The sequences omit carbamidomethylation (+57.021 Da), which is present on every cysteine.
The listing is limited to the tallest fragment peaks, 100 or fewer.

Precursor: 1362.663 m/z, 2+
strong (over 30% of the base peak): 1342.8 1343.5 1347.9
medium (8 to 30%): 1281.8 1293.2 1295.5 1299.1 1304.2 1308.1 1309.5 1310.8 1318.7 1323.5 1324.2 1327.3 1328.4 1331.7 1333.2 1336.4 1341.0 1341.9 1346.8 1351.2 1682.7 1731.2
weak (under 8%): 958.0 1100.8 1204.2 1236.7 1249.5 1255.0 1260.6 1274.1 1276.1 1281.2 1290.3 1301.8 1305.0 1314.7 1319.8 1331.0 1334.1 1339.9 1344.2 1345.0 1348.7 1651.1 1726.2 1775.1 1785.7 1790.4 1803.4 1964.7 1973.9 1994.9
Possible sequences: none found

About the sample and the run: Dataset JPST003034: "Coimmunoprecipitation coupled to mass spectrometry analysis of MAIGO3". Sample origin: Arabidopsis thaliana. Proteolytic enzyme: trypsin. MS instrument: LTQ Orbitrap. Expect fragment mass errors of up to 0.5 m/z.